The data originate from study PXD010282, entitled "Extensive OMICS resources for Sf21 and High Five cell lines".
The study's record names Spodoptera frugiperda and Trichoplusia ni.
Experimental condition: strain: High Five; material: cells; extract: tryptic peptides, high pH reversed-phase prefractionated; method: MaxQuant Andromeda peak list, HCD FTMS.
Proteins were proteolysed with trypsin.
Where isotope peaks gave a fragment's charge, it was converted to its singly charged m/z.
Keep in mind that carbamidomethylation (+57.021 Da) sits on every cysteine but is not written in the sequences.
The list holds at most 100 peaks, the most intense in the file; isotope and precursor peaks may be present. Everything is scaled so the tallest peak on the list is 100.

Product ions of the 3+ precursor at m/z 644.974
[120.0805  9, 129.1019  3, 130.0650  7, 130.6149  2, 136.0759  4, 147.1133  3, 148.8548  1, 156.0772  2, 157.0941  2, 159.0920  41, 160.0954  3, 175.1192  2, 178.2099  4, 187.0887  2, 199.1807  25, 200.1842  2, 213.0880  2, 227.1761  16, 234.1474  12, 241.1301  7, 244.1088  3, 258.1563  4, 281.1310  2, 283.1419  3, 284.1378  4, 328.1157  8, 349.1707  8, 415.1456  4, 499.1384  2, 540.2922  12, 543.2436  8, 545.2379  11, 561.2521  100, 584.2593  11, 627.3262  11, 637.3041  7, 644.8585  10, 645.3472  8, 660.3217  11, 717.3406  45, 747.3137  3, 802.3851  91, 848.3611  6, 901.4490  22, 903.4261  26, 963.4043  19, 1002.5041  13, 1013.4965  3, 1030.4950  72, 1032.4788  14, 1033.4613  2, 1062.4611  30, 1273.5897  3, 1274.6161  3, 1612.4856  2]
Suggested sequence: TRPANFDVEWGVPDDSK
Match confidence: firm
Modifications: none
Molecular formula: C85H125N23O29
Theoretical neutral mass: 1931.9014 Da
Explained intensity: 75%
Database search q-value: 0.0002
Species: Trichoplusia ni
Precursor neutral mass: 1931.900 Da
Order not shown by the fragments: T1-R2, P3-N5, F6-D7, P13-D14
Fragment ions: 147.11 [y1], 234.15 [y2], 349.17 [y3], 561.25 [y5], 281.13 [y5++], 660.32 [y6], 717.34 [y7], 903.43 [y8], 1032.48 [y9], 258.16 [b2], 540.29 [b5], 802.39 [b7], 901.45 [b8], 1030.50 [b9], 1273.59 [b11], 637.30 [b11++], 129.10 [y1-H2O], 543.24 [y5-H2O], 241.13 [b2-NH3], 1002.50 [a9], 213.09 [PD internal], 244.11 [WG internal], 283.14 [PAN internal], 328.12 [PDD internal], 415.15 [PDDS internal], 545.24 [PANFD internal], 120.08 [imm F], 159.09 [imm W], 160.10 [imm W isotope]